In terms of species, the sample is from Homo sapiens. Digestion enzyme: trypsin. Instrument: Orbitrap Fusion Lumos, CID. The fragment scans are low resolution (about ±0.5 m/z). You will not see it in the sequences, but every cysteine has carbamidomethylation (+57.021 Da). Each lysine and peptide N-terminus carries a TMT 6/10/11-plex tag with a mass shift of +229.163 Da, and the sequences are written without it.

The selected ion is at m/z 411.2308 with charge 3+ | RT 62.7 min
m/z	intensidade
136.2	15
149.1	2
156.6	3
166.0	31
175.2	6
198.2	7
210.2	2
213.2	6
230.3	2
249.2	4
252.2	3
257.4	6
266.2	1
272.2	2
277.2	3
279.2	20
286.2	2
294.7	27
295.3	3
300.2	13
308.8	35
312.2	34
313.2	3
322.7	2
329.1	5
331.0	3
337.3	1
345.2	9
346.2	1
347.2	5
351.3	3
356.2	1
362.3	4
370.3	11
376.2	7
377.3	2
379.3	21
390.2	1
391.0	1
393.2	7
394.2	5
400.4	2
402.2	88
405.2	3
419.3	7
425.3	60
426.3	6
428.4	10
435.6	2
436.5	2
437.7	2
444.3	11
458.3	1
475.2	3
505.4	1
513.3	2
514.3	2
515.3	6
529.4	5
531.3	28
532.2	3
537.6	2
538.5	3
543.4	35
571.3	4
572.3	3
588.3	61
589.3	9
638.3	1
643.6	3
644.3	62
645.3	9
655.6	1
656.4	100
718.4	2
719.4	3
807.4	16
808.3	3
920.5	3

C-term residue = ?
R (arginine).

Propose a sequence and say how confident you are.
DWLYLHR, secure, 99%

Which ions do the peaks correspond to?
136.2 Imm-Y
156.6 y2^2+
175.2 y1
294.7 y4^2+
312.2 y2
345.2 b1
351.3 y5^2+
425.3 y3
426.3 y3 isotope
444.3 y6^2+
513.3 b2-H2O
529.4 b6^2+
531.3 b2
532.2 b2 isotope
571.3 y4-NH3
588.3 y4
589.3 y4 isotope
644.3 b3
645.3 b3 isotope
807.4 b4
808.3 b4 isotope
920.5 b5

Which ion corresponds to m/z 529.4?
Peak at m/z 529.4, assigned b6^2+: the first 6 residues (DWLYLH), charge 2+.